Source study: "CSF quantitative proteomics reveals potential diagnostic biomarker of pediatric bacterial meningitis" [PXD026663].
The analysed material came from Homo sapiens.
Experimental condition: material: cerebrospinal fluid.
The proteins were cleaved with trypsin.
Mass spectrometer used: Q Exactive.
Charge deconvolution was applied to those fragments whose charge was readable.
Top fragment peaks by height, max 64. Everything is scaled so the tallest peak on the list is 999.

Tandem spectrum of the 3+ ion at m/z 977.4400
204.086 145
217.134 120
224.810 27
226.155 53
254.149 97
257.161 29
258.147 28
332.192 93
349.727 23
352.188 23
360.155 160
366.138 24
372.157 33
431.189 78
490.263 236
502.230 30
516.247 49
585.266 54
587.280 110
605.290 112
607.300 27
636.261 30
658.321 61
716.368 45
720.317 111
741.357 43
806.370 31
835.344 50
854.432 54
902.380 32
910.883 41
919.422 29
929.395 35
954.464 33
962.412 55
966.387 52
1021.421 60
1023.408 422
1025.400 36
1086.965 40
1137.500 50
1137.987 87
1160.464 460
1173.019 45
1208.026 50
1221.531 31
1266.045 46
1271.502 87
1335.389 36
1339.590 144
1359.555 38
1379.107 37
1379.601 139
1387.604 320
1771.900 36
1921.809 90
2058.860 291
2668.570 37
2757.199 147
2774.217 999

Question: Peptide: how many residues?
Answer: Peptide length = 28 residues.

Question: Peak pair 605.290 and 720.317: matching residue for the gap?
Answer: The interval measures 115.027 and matches aspartate (D), residue mass 115.027.

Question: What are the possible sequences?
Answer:
- [+57.0215]-VPFDAATLHTSTAMAAQHGMDDDGTGQK (0.85)

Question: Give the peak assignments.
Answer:
ion	m/z
a2	226.16
b2	254.15
y2-H2O	257.16
y2-NH3	258.15
y3	332.19
internal-PFD	360.16
y5	490.26
internal-PFDAA	502.23
b4	516.25
b5	587.28
y6	605.29
b6	658.32
y7	720.32
b7-H2O	741.36
y8	835.34
b8-H2O	854.43
y18^2+	910.88
b18^2+	954.46
y9	966.39
y20-NH3^2+	1021.42
y10	1023.41
y11	1160.46
y24^2+	1208.03
y12-NH3	1271.50
y13	1359.56
y27-NH3^2+	1379.11
y27^2+	1387.60
y19	1921.81
y20	2058.86
y27-NH3	2757.20
y27	2774.22

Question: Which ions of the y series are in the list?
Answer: y3, y5, y6, y7, y8, y9, y10, y11, y13, y18, y19, y20, y24 and y27.

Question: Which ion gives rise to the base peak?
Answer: The signal at m/z 2774.217 is annotated y27: the last 27 residues (PFDAATLHTSTAMAAQHGMDDDGTGQK), charge 1+.

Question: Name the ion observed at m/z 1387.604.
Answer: The ion observed at m/z 1387.604 is y27^2+. It represents the last 27 residues (PFDAATLHTSTAMAAQHGMDDDGTGQK), charge 2+.

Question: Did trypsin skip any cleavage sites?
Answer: No.